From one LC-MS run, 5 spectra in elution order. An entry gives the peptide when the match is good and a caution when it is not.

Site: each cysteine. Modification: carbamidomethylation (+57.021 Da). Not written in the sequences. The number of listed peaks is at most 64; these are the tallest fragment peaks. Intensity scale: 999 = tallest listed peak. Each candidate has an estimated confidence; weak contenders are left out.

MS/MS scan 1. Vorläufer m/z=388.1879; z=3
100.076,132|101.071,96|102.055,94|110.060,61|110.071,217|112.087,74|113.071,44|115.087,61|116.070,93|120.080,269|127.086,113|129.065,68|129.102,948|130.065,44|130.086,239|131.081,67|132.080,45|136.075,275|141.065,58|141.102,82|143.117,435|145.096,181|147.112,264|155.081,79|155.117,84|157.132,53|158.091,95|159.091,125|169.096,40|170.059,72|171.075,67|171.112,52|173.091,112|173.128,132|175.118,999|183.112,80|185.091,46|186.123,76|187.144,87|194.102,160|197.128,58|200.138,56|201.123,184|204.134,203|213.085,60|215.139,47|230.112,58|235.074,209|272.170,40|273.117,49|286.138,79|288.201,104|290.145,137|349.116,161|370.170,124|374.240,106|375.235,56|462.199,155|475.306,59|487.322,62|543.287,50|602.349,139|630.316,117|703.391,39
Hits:
1. M[+15.9949]SNLASGVPDR (confidence 99%)
Modifications: oxidation on M1
Formula: C46H79N15O18S
Calculated monoisotopic mass: 1161.5448 Da
Intensity explained: 28%
Annotation:
ion	m/z
y1+	175.118
b2+	235.074
b3+	349.116
y3++	194.102
b4+	462.199
y2+	290.145
y3-NH3+	370.170
y6+	630.316
y1-NH3+	158.091
immonium R-NH3	112.087
b2-CH4SO+	171.075
y5+	543.287
y2-NH3+	273.117

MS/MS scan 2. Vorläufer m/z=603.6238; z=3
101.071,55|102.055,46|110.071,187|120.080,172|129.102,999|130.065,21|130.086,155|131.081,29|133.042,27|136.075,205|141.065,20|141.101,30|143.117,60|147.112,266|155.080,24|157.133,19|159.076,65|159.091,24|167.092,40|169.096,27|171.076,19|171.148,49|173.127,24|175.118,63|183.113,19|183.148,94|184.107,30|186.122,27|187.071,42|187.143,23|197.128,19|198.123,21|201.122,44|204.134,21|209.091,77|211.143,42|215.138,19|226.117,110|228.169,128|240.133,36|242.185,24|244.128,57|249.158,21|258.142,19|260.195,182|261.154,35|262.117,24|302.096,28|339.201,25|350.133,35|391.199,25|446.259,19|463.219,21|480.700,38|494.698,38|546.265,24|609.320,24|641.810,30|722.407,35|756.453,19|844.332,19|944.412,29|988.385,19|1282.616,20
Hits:
1. DKFNECGHVLYADIK (confidence 99%)
Modifications: only the fixed ones
Formula: C80H121N21O25S
Calculated monoisotopic mass: 1807.8563 Da
Intensity explained: 63%
Protein match: Heterogeneous nuclear ribonucleoprotein M (HNRNPM, P52272)
Protein positions: 671-685
Annotation:
ion	m/z
y1-H2O+	129.102
y1+	147.112
immonium Y	136.075
immonium H	110.071
y2+	260.195
immonium F	120.080
y1-NH3+	130.086
b2-H2O+	226.117
b2+	244.128
immonium E	102.055
b8++	494.698
int YAD	350.133
y6+	722.407
immonium C(cam)	133.042
b3+	391.199
y2-H2O+	242.185
y5+	609.320
int LYAD	463.219
b8+	988.385
y4+	446.259

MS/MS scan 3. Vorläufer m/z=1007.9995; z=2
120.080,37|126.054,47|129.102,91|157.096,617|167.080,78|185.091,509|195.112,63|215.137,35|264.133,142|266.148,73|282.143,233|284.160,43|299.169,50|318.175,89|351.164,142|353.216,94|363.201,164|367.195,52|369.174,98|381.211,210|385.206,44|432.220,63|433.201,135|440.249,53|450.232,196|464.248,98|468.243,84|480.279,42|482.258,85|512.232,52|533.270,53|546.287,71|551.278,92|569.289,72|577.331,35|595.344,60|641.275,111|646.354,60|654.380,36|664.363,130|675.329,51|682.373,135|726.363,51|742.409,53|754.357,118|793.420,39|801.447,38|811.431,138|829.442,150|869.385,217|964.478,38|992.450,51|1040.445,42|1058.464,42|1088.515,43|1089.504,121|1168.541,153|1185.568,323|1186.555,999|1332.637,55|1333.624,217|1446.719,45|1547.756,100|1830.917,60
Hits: unidentified

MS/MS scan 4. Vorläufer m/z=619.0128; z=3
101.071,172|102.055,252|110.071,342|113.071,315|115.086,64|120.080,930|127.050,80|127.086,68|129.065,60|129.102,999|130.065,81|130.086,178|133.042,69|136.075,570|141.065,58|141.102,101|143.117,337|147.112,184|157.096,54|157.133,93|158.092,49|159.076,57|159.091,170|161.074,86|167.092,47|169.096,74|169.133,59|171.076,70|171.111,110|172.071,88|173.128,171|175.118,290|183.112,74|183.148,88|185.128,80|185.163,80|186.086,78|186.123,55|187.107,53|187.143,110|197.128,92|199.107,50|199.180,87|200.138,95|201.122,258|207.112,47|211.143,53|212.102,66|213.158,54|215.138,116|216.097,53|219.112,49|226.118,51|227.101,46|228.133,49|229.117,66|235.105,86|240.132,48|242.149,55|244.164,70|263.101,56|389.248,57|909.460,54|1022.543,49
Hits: none found

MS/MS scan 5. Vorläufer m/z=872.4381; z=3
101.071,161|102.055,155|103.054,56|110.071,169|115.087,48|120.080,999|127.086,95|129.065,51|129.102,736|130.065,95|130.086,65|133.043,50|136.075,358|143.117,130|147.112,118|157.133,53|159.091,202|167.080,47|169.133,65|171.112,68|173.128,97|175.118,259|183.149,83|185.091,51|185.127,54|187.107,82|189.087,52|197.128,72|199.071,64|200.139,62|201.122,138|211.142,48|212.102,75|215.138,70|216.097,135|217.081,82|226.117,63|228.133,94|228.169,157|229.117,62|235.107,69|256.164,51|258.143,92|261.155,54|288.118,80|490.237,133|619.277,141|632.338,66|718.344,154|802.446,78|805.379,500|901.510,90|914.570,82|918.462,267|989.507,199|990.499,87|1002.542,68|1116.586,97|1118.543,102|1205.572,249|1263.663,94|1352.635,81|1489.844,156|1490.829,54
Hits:
1. KVSLTCLVTNFFSEAISVEWER (confidence 99%)
Modifications: only the fixed ones
Formula: C118H183N29O36S
Calculated monoisotopic mass: 2614.3101 Da
Intensity explained: 63%
Annotation:
ion	m/z
immonium F	120.080
y6+	805.379
y7+	918.462
y1+	175.118
y10+	1205.572
immonium W	159.091
y8+	989.507
b2+	228.169
immonium E	102.055
y5+	718.344
y4+	619.277
int SL	201.122
int TN	216.097
y3+	490.237
y9+	1118.543
int SL-CO	173.128
b10+	1116.586
b11+	1263.663
b8+	901.510
b18-NH3++	990.499
int VS	187.107
int SE	217.081
y11+	1352.635
int SEA	288.118
b7+	802.446
int LT-H2O	197.128
int LT	215.138
int FS	235.107
b9+	1002.542
b11++	632.338
int SE-H2O	199.071
int VE	229.117
int AI	185.127
int AI-CO	157.133
int SE-CO	189.087
b5-H2O++	256.164
immonium C(cam)	133.043
b2-NH3+	211.142

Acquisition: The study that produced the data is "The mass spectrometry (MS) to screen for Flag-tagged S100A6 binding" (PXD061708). organism=Homo sapiens. The study looks for proteins that bind S100A6, to find regulatory factors linked to S100A6 in Hutchinson-Gilford progeria syndrome (HGPS) senescence. Flag-tagged S100A6 was expressed in HEK-293T cells and immunoprecipitated with anti-Flag. The pull-down was compared with a Flag-only control by LC-MS/MS. HEK-293T lysates (NP-40 buffer) immunoprecipitated with anti-Flag and protein A/G magnetic beads; eluate run on 15% SDS-PAGE, Coomassie-stained band excised, in-gel digested, LC-MS/MS on Q Exactive. Conditions of this sample: strain: HEK-293T; material: cell lysate; treatment: anti-Flag pull-down of Flag-S100A6; genotype: overexpression of Flag-S100A6; extract: anti-Flag immunoprecipitate, SDS-PAGE gel band. Digestion was done with trypsin. Acquired on Q Exactive with HCD.